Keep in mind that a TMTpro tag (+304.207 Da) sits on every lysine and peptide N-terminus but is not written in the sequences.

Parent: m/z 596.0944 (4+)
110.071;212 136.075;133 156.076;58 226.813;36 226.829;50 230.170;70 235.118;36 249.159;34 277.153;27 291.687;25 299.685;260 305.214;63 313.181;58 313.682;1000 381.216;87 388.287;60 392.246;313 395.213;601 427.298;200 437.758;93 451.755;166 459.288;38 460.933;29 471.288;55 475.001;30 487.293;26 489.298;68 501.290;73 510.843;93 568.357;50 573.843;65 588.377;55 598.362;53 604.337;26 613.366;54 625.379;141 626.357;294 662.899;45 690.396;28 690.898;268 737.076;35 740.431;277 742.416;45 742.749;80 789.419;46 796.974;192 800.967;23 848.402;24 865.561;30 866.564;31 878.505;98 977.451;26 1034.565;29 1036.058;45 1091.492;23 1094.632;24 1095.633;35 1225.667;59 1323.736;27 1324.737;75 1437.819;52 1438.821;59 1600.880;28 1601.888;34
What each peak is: y1 +H at 156.076, y2 +K at 588.377, y3^2 +K at 510.843, y4^2 +D at 568.357, y5^2 +N at 625.379, y6^2 +M at 690.898, y6^3 at 460.933, y7^2 +V at 740.431, y8^2 +I at 796.974, y9^2 +Y at 878.505, b1 +S at 392.246, b2 +P at 489.298, b3 +H at 626.357, b3^2 at 313.682, b4 +Y at 789.419, b4^2 at 395.213, b5^2 +I at 451.755, b6^2 +V at 501.290, b2-H2O at 471.288, a3 at 598.362, int(PH) at 235.118, int(YI-CO) at 249.159, int(YI) at 277.153, imm H at 110.071, imm Y at 136.075, cleaved tag at 305.214
Call: SPHYIVMNDKKH
Estimated probability: 99%
Formula: C89[13C]21H176N22[15N]6O27S
Monoisotopic mass: 2380.3507 Da
Precursor mass error: -0.9 ppm
Bonds covered: 11 of 11
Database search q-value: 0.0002

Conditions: Peptides were produced with trypsin as the protease. Instrument used: Orbitrap Fusion Lumos.